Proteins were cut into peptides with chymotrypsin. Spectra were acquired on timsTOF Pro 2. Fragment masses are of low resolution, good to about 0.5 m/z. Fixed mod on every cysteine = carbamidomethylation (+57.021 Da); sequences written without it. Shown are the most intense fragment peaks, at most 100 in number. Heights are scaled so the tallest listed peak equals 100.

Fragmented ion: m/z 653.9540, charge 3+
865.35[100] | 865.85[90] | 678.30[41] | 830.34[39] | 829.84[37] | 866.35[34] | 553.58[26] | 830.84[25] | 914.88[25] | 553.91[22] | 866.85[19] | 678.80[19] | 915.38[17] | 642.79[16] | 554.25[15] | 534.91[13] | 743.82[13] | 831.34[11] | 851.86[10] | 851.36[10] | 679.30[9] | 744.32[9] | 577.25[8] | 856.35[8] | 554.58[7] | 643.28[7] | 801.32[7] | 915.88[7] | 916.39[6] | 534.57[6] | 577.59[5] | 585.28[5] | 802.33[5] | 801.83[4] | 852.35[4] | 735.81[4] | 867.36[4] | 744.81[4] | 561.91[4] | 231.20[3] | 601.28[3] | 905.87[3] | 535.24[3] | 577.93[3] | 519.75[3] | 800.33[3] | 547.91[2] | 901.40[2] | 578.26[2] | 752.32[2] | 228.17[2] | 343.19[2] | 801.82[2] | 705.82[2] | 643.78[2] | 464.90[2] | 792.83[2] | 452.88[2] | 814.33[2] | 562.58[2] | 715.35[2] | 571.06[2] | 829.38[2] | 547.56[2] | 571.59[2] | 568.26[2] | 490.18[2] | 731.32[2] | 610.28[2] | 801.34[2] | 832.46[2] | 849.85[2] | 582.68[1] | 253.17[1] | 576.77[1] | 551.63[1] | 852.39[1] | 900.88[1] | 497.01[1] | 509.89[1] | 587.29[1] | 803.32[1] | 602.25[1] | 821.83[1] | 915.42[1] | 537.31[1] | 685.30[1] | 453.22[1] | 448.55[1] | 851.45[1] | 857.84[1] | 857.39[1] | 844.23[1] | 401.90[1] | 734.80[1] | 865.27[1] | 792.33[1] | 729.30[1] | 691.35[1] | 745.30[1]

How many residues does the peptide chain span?
Peptide length = 18 residues.

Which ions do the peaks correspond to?
y(2) +VL (231.20), b(9)++ (519.75), b(10)++ +M (585.28), b(11)++ +D (642.79), b(12)++ +A (678.30), b(13)++ +M (743.82), b(14)++ +D (801.32), b(14)+++ (534.91), b(15)++ +G (829.84), b(15)+++ (553.58), b(16)++ +A (865.35), b(17)++ +V (914.88)

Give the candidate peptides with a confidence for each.
#1 HDKRDAEDAMDAMDGAVL	almost certain